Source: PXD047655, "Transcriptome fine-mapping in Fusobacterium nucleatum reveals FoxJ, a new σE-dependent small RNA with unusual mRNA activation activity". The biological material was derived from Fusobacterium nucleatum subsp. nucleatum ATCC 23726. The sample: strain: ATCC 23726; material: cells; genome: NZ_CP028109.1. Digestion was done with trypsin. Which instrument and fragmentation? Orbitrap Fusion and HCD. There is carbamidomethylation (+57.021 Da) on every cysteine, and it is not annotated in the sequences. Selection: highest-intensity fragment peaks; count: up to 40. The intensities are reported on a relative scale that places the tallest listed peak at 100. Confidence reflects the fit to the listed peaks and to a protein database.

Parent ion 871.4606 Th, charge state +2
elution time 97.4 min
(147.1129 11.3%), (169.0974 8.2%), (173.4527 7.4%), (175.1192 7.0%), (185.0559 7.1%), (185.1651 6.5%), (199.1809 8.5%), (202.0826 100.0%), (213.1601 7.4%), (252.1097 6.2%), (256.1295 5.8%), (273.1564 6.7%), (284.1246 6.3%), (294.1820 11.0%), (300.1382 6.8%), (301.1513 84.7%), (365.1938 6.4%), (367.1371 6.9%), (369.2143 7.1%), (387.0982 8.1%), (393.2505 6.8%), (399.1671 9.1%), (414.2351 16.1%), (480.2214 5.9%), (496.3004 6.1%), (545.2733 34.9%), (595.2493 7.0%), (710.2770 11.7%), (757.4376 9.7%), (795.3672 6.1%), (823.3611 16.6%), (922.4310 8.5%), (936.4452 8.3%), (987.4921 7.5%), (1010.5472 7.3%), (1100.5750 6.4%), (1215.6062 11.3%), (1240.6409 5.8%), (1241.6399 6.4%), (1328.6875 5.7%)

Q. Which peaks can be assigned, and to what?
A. 147.1129 y1 +K, 294.1820 y2 +F, 393.2505 y3 +V, 987.4921 y8, 1100.5750 y9 +L, 1215.6062 y10 +D, 1328.6875 y11 +I, 202.0826 b2 +SN, 301.1513 b3 +V, 414.2351 b4 +L, 185.0559 b2-NH3, 284.1246 b3-NH3, 273.1564 a3, 185.1651 internal VL-CO, 213.1601 internal VL, 367.1371 internal NDH, 480.2214 internal NDHI

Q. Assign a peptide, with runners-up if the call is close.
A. SNVLIDLDNDHIVFK
Match confidence: very strong, 98%

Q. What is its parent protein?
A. Chaperone protein ClpB (clpB, A0A323TS63), residues 842 to 856.

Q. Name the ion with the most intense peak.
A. What appears at m/z 202.0826 is b2, namely the first 2 residues (SN), charge 1+.

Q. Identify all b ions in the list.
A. b2, b3 and b4.